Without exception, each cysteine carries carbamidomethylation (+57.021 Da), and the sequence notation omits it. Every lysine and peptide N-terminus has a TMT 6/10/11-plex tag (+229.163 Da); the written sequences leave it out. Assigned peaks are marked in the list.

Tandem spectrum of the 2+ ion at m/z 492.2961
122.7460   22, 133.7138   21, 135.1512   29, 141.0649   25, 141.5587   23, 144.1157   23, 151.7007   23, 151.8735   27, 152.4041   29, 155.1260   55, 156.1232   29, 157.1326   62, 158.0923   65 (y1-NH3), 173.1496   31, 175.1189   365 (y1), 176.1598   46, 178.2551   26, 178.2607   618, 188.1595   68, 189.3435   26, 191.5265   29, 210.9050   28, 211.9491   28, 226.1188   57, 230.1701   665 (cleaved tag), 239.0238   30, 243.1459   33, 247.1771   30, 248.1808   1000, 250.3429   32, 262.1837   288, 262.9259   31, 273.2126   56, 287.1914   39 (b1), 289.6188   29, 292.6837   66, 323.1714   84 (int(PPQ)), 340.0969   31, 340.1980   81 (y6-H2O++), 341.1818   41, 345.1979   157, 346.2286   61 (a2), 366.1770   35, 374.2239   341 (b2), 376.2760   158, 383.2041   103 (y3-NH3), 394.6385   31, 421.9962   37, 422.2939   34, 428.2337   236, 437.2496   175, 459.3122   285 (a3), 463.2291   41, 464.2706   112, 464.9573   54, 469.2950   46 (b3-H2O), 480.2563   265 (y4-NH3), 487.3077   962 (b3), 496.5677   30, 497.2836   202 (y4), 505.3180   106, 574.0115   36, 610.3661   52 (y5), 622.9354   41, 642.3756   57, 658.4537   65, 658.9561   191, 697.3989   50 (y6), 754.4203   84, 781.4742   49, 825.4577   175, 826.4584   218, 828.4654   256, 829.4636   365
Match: GSLPPQR
Confidence: highly likely, 85%
PTMs: only the fixed ones
Elemental formula: C40[13C]4H75N12[15N]O12
Precursor error: +1.4 ppm
Matched intensity: 39%
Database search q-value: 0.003
Precursor neutral mass: 982.578 Da

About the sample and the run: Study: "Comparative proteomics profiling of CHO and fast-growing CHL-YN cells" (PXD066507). The origin of the sample is Cricetulus griseus. Recorded for this sample: tmt channels: CHO-K1-IgG cells, CHL-YN-IgG cells, lung tissue (triplicates); fraction: 23. Digest: trypsin. Precursors were fragmented using HCD; instrument: Orbitrap Fusion Lumos.